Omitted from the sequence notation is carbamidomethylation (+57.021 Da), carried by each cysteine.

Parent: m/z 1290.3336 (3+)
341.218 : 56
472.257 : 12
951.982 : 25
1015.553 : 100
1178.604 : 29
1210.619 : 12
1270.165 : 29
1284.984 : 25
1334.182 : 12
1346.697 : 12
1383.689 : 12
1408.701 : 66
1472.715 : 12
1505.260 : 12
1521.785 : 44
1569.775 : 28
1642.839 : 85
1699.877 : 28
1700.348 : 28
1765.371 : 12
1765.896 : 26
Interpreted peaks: 1015.553 y9 | 1178.604 y10 +Y | 1408.701 y12 +TE | 1521.785 y13 +I | 951.982 y16++ +PHF | 1334.182 y22++ | 1383.689 y23++ +V | 1642.839 y27++ | 341.218 b3 +LQV | 472.257 b4 +M
ID: LQVMIFEELVEHKLEQPHFITEYPFEVSPLAR
Probability: 0.90
Mods: none
Molecular formula: C181H274N42O50S
Theoretical neutral mass: 3867.9910 Da
Precursor error: -3.1 ppm
Intensity explained: 66%
Bonds covered: 10 of 31
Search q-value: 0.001
Protein: Lysine--tRNA ligase (lysS, Q88MS3)

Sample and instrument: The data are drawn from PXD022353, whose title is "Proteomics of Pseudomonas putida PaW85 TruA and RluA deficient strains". The biological material was derived from Pseudomonas putida KT2440. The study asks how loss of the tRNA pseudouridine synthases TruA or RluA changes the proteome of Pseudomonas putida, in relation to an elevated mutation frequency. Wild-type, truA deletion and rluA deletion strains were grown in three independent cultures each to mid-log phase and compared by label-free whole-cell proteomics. Sample details: strain: PaW85 (KT2440 isogenic); material: whole cells; genotype: truA deletion; medium: M9 glucose + casamino acids; time: mid-log phase. Digestion: trypsin. Instrument used: LTQ Orbitrap XL.